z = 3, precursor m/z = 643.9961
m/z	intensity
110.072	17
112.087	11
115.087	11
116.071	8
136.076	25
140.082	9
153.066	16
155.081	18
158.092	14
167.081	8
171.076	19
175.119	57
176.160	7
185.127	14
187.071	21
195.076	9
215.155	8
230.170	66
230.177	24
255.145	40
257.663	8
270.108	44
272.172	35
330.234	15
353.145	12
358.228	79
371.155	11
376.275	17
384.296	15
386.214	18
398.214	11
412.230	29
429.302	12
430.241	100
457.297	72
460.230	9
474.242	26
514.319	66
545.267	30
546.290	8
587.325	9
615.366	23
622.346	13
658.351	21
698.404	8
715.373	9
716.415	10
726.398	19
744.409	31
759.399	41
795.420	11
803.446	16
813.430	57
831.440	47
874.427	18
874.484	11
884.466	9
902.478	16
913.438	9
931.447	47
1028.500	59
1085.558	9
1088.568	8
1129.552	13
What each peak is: 430.24 (y4) | 358.23 (b1) | 457.30 (b2) | 514.32 (b3) | 230.17 (intact tag) | 1028.50 (y10) | 175.12 (y1) | 813.43 (b6-18) | 931.45 (y9) | 831.44 (b6) | 270.11 (int(PGD)) | 759.40 (y7) | 255.15 (y2-17) | 272.17 (y2) | 744.41 (b5) | 545.27 (y5) | 412.23 (y4-18) | 658.35 (y6) | 187.07 (int(GE)) | 726.40 (b5-18) | 155.08 (int(PG)) | 874.43 (y8) | 902.48 (b7) | 803.45 (a6) | 330.23 (a1) | 158.09 (y1-17) | 429.30 (a2) | 112.09 (immonium R-17) | 371.16 (int(PGDT)) | 874.48 (a7) | 716.42 (a5) | 913.44 (y9-18) | 884.47 (b7-18)
Ranked matches:
1. [TMT6plex]-QVGETSAPGDTLDGTPR (confidence 98%)
Elemental formula: C77[13C]4H133N22[15N]O31
Precursor error: +1.2 ppm
Share of listed intensity explained: 74%
Bond coverage: 14 of 16
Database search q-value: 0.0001
Source protein: Rho guanine nucleotide exchange factor 12 (ARHGEF12, Q9NZN5)
Location: 689-705
Protein's organism: Homo sapiens
Observed mass: 1928.966 Da

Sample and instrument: organism=Homo sapiens. Conditions of this sample: run type: fraction series; material: cells; fraction: 1. Protease: trypsin. The instrument was Q Exactive HF, and the fragmentation method was HCD.